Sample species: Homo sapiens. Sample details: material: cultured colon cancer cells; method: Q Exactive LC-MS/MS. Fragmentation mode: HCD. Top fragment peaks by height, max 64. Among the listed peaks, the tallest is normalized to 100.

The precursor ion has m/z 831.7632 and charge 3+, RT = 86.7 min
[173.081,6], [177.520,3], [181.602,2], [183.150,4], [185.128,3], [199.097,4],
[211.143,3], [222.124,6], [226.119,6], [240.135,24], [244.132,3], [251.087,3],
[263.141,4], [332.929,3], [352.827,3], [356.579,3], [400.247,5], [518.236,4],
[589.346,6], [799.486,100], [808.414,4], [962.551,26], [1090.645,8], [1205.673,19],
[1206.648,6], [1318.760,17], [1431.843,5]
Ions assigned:
mz,ion
263.14,y2
589.35,y5
799.49,y7
400.25,y7++
962.55,y8
1090.65,y9
1205.67,y10
1318.76,y11
1431.84,y12
240.14,b2-H2O
183.15,internal PL-CO
185.13,internal LA
211.14,internal PL
244.13,internal DK
Putative peptide: EKYDTDFYILDKYPLAVRPF (0.90)
Mods: none
Molecular formula: C120H173N25O33
Theoretical neutral mass: 2492.2628 Da
Intensity explained: 81%
Cleavages seen: 8 of 19
Source protein: Aspartate--tRNA ligase, cytoplasmic (DARS1, P14868)
Residues whose order the peaks leave open: E1-Y8, P14-L15, A16-R18, P19-F20